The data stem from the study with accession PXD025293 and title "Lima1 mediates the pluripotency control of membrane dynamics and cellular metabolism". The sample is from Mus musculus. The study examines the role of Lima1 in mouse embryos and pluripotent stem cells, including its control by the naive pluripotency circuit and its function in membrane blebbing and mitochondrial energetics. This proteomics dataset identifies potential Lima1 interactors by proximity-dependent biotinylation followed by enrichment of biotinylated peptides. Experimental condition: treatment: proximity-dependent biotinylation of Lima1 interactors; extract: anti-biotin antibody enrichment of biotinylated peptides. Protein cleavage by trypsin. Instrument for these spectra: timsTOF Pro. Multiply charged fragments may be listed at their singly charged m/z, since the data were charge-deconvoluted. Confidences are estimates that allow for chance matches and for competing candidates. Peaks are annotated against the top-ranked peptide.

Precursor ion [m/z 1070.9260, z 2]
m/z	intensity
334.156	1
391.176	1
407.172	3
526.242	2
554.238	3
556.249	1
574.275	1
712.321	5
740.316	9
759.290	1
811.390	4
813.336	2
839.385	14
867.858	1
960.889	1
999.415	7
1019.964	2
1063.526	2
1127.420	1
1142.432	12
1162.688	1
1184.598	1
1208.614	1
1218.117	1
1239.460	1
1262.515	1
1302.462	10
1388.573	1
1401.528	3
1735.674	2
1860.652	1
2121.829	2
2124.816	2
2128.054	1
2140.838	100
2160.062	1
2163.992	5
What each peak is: 759.290 -> y5+, 1142.432 -> y10+, 1302.462 -> y11+, 1401.528 -> y12+, 960.889 -> y15++, 407.172 -> b3+, 554.238 -> b4+, 740.316 -> b5+, 839.385 -> b6+, 999.415 -> b7+, 526.242 -> a4+, 712.321 -> a5+, 811.390 -> a6+, 2140.838 -> precursor+, 391.176 -> internal GWF
Candidate peptides:
1) YGWFWVC(+57.02)PGGGDNC(+57.02)M(+15.99)YR (probable)
Chemical formula: C96H125N25O26S3
Monoisotopic mass: 2139.8390 Da
Error: -0.7 ppm
Bond coverage: 7 of 16
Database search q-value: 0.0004
Protein match: Zinc finger CCCH domain-containing protein 15 (Zc3h15, Q3TIV5)
Protein positions: 192-208